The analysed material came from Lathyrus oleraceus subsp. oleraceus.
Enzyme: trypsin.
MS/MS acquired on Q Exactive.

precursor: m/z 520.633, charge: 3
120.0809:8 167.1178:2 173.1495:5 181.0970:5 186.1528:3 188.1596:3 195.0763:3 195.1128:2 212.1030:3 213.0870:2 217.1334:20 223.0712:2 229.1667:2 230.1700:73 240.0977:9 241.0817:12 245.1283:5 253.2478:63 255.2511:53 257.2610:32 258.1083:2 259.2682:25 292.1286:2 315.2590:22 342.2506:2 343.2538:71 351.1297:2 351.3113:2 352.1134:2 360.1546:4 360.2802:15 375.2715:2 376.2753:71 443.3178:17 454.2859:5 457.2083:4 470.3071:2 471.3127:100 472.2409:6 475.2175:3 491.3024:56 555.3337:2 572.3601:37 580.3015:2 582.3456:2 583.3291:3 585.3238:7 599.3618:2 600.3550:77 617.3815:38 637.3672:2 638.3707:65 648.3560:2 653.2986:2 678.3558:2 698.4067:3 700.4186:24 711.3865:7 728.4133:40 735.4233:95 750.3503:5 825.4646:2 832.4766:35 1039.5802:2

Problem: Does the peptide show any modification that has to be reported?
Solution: Yes (a TMT 6/10/11-plex tag on the N-terminus and a TMT 6/10/11-plex tag on K9).

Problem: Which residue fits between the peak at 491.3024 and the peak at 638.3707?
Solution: Gap: 147.0683 | Match: phenylalanine (F) | Residue mass: 147.0684

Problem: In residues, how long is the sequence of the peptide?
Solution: Residues: 9.

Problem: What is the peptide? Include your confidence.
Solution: (+229.16)-LQEQPPFDK(+229.16)
Confidence in the match: very high, 99%

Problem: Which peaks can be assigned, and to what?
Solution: {"y1": 376.2753, "y2": 491.3024, "y3": 638.3707, "y4": 735.4233, "y5": 832.4766, "b1": 343.2538, "b2": 471.3127, "b3": 600.3550, "b4": 728.4133, "b5": 825.4646, "b2-NH3": 454.2859, "b3-H2O": 582.3456, "b3-NH3": 583.3291, "b4-NH3": 711.3865, "a1": 315.2590, "a2": 443.3178, "a3": 572.3601, "a4": 700.4186, "int. PP-CO": 167.1178, "int. PP": 195.1128, "int. PF-CO": 217.1334, "int. QE-H2O": 240.0977, "int. PF": 245.1283, "int. QE": 258.1083, "int. PFD": 360.1546, "int. PPFD": 457.2083, "F immonium": 120.0809, "whole tag": 230.1700}

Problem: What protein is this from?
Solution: Translationally-controlled tumor protein homolog (TCTP, P50906, Pisum sativum), residues 75 to 83; number of other genes with the same peptide: 2.

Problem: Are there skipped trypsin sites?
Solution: There are none.

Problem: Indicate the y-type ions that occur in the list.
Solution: y1, y2, y3, y4 and y5.

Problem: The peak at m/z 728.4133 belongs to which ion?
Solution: m/z: 728.4133 | Ion: b4 | Description: the first 4 residues (LQEQ), charge 1+